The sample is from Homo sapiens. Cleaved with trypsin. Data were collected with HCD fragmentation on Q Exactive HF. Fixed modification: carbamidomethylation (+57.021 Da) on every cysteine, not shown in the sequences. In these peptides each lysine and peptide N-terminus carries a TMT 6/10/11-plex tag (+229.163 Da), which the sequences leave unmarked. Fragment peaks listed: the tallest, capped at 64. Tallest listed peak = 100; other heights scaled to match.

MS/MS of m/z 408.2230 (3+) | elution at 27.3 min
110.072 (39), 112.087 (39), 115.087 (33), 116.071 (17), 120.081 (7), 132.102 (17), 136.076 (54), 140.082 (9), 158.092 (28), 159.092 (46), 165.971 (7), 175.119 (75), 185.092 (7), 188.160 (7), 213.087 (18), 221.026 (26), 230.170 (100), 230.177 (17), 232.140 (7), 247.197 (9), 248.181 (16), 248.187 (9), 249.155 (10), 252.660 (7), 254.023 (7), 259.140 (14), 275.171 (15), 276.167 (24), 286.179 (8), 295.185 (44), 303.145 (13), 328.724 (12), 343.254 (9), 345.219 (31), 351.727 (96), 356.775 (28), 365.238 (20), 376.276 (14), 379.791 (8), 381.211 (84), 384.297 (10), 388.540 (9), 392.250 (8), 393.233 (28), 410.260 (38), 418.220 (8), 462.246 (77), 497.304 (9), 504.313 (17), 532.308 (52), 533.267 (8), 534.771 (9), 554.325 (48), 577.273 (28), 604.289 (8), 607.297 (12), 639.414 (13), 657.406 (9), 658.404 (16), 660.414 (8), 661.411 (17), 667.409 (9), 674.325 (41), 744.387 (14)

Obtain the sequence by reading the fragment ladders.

At charge 3+, a precursor m/z of 408.2230 gives a neutral mass of 1221.647 Da.

The y series goes from the C-terminus, and its starting value is water plus a proton (19.018):
y1 175.119: +156.101 = R
y2 276.167: +101.048 = T
y3 462.246: +186.079 = W
y4 577.273: +115.027 = D
y5 674.325: +97.052 = P
Step from the final y ion to the whole peptide (MH+): 548.33 = possibly R + Y, after taking off the terminal +229.16 (order not shown)

These steps get as far as <gap 548.33>PDWTR, leaving the gaps open.

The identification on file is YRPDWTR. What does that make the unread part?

Gap 548.33 -> [TMT6plex]-YR (548.327)
Total: 1221.646 Da calculated, 1221.647 Da from the precursor.

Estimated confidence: 99%
Peak identities:
imm R-NH3 112.087
imm Y 136.076
y1-NH3 158.092
imm W 159.092
y1 175.119
tag ion 230.170
y2-NH3 259.140
b2++ 275.171
y2 276.167
a1 365.238
b4++ 381.211
b1 393.233
y3 462.246
b2-NH3 532.308
y4 577.273
y5 674.325
b4-NH3 744.387